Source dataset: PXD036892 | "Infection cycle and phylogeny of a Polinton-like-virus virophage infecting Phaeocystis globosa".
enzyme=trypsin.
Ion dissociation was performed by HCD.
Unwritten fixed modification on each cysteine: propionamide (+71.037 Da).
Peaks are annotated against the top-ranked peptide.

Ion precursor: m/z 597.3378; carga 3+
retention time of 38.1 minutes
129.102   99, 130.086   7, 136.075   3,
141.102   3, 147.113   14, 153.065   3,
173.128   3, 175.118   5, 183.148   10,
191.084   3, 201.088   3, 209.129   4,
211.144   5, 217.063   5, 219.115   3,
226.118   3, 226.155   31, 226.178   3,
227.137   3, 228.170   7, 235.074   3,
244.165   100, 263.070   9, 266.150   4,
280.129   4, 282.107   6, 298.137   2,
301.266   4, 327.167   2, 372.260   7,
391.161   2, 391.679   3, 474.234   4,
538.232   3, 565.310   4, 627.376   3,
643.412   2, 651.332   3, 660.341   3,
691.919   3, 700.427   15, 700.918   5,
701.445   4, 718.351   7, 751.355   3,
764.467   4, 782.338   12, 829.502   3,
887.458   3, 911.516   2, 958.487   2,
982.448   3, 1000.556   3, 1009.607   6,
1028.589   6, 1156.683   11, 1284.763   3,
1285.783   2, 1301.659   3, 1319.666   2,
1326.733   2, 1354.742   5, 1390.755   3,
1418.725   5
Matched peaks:
y(1)-H2O+ 129.102
y(1)-NH3+ 130.086
y(1)+ 147.113
y(2)-H2O+ 226.155
y(2)-NH3+ 227.137
a(2)+ 235.074
y(2)+ 244.165
b(2)+ 263.070
b(3)-CH4SO+ 327.167
y(3)+ 372.260
b(3)+ 391.161
b(4)-CH4SO+ 474.234
b(4)+ 538.232
y(6)+ 643.412
b(12)-H2O++ 651.332
b(12)++ 660.341
y(7)+ 700.427
b(6)+ 751.355
y(14)++ 764.467
b(12)-H2O+ 1301.659
b(12)+ 1319.666
b(13)-CH4SO+ 1354.742
Peptide: M[Oxidation]DKFGRP[Oxidation]LLGATVKPK
Confidence in the match: weak
Alternative assignments: -